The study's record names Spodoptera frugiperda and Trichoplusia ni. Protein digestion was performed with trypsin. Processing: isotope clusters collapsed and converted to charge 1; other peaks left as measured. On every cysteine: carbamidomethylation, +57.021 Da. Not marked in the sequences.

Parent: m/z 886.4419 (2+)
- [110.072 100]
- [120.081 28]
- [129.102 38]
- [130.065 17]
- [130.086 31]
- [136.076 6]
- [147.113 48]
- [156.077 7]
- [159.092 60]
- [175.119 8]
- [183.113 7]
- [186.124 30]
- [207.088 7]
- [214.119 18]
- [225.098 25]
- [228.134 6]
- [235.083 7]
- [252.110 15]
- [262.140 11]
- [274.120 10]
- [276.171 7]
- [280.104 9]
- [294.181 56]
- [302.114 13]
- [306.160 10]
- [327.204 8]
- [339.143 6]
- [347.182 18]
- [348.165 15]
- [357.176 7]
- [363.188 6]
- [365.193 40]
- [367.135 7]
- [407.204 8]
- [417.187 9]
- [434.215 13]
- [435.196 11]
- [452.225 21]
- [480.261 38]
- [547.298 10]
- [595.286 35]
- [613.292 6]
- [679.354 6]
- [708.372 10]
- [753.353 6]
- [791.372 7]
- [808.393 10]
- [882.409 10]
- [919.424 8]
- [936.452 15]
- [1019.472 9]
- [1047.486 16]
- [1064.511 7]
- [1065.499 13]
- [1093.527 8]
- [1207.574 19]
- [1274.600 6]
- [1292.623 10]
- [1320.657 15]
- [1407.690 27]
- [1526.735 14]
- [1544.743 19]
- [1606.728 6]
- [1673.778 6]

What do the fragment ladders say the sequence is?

A neutral mass of 1770.869 Da follows from the precursor at m/z 886.4419 with charge 2+.

Series: y; read from: C-terminus; start: water plus a proton (19.018):
y1 147.113: +128.095 = K
y2 294.181: +147.068 = F
y3 480.261: +186.080 = W
y4 595.286: +115.025 = D
y5 708.372: +113.086 = L/I
y? 1093.527: +385.155 = an unassigned stretch
y? 1207.574: +114.047 = N
y? 1320.657: +113.083 = L/I
y? 1407.690: +87.033 = S
y? 1544.743: +137.053 = H
Subtracting the last y ion from MH+: 227.13 = a gap, perhaps A + R, or L/I + N, or Q + V

The b series goes from the N-terminus, and its starting value is a proton (1.007):
b2 228.134: +227.127 = a gap, perhaps A + R, or L/I + N, or Q + V
b3 365.193: +137.059 = H
b4 452.225: +87.032 = S
b6 679.354: +227.129 = a gap, perhaps A + R, or L/I + N, or Q + V
b7 808.393: +129.039 = E
b8 936.452: +128.059 = Q
b9 1064.511: +128.059 = Q
b11 1292.623: +228.112 = a gap, perhaps D + L/I, or E + V, or M + P
Whole peptide (MH+, less water) minus the last b ion: 461.24 = an unassigned stretch

From these steps alone: [gap 227.127]HSLNEQQLDWFK. L is written for L/I.

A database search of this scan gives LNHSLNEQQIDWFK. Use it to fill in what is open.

LN weighs 227.127, for the gap of 227.127.
The whole peptide comes to 1770.869 Da, against 1770.869 measured.

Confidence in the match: 99%
Peak labels:
* 147.113 = y1
* 294.181 = y2
* 480.261 = y3
* 595.286 = y4
* 708.372 = y5
* 1093.527 = y8
* 1207.574 = y9
* 1320.657 = y10
* 1407.690 = y11
* 1544.743 = y12
* 228.134 = b2
* 365.193 = b3
* 452.225 = b4
* 679.354 = b6
* 808.393 = b7
* 936.452 = b8
* 1064.511 = b9
* 1292.623 = b11
* 129.102 = y1-H2O
* 130.086 = y1-NH3
* 276.171 = y2-H2O
* 1526.735 = y12-H2O
* 347.182 = b3-H2O
* 348.165 = b3-NH3
* 434.215 = b4-H2O
* 435.196 = b4-NH3
* 547.298 = b5-H2O
* 791.372 = b7-NH3
* 919.424 = b8-NH3
* 1047.486 = b9-NH3
* 207.088 = internal HS-H2O
* 225.098 = internal HS
* 252.110 = internal NH
* 274.120 = internal DW-CO
* 302.114 = internal DW
* 339.143 = internal NHS
* 357.176 = internal LNE
* 110.072 = immonium H
* 120.081 = immonium F
* 159.092 = immonium W